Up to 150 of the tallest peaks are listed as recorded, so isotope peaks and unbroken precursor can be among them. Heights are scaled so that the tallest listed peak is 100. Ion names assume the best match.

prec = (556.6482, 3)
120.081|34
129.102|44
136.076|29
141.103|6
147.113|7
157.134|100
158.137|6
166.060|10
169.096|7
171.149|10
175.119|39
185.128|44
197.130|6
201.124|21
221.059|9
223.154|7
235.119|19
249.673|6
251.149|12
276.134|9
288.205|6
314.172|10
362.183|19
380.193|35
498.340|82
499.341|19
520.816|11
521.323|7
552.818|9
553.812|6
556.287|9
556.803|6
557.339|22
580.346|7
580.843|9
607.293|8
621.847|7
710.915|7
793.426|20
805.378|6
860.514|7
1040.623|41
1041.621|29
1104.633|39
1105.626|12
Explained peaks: y1 = 175.12, y2 = 288.21, y4 = 498.34, y4^2 = 249.67, y7 = 860.51, y9 = 1104.63, y9^2 = 552.82, b2 = 185.13, b3 = 314.17, y9-64 = 1040.62, y9-64^2 = 520.82, a2 = 157.13, int(LH-28) = 223.15, int(HP) = 235.12, int(LH) = 251.15, int(ELH-18) = 362.18, int(ELH) = 380.19, int(PFSM[Oxidation]K) = 607.29, immonium F = 120.08, a2 M+1 = 158.14, y4 M+1 = 499.34, y9-64^2 M+1 = 521.32, y9-64 M+1 = 1041.62
Suggested sequence: ALELHPFSM[Oxidation]KPLLR (prob. 99%)
Elemental formula: C77H126N20O19S; Monoisotopic mass: 1666.9229 Da; Matched intensity: 68%; Cleavages seen: 7 of 13; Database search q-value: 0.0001; Species: Homo sapiens; Precursor neutral mass: 1666.923 Da; Order not fixed by the main ion series: A1-L2, L4-H5, P6-F7, S8-K10, P11-L12

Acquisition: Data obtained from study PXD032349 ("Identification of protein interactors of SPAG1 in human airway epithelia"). The biological material was derived from Homo sapiens. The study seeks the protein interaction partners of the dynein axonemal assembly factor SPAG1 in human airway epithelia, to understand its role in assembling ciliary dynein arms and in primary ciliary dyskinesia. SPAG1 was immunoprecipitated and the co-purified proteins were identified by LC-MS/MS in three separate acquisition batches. The protein sample was treated with trypsin for digestion. MS2 spectra: HCD, acquired on Q Exactive HF.